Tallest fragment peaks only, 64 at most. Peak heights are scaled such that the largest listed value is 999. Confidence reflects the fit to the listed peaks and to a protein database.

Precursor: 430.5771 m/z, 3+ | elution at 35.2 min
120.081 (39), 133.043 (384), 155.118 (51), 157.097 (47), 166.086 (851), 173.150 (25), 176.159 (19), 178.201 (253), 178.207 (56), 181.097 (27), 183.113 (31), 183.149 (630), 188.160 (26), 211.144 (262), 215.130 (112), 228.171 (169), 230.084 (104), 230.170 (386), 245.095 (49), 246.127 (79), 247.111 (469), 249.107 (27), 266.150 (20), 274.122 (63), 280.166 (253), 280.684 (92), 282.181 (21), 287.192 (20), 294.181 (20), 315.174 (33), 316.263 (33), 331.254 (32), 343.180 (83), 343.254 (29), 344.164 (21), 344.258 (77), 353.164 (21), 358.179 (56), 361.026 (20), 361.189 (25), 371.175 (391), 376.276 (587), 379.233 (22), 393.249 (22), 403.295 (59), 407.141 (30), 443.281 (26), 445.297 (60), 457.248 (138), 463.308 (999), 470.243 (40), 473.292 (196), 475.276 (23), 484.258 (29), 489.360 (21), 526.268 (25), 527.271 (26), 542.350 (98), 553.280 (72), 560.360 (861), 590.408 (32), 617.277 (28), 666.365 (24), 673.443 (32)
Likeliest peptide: VM(ox)PIC(cam)LPSK(tmt) 99%
Modified residues: oxidation on M2, carbamidomethylation on C5 and a TMT 6/10/11-plex tag on K9; Calculated mass: 1288.7086 Da; Share of listed intensity explained: 57%; Backbone bonds with an ion: 7 of 8; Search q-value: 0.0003; Source protein: Haptoglobin (Hp, Q61646); Species: Mus musculus; Measured neutral mass: 1288.709 Da; Order taken from the database: V1-M2
Annotation: 463.308 = y2, 560.360 = y3, 376.276 = y1, 247.111 = b2, 371.175 = internal PIC(cam), 230.170 = cleaved tag, 133.043 = immonium C(cam), 280.166 = b3-CH4SO, 457.248 = b4, 542.350 = y3-H2O, 280.684 = y3²⁺, 553.280 = b5-CH4SO, 445.297 = y2-H2O, 358.179 = internal M(ox)PI, 673.443 = y4, 183.113 = b2-CH4SO, 484.258 = internal PIC(cam)L, 617.277 = b5, 666.365 = b6-CH4SO, 393.249 = b4-CH4SO, 344.164 = b3

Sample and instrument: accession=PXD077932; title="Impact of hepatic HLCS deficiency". Derived from Mus musculus. Recorded for this sample: run type: fraction series; material: liver; genotype: Hlcs floxed; time: 24 h fasted; tmt mix: eGFP-injected control and iCre-injected Hlcs liver knockout; fraction: 2. The digestion used trypsin. Acquisition: HCD on Orbitrap Fusion Lumos.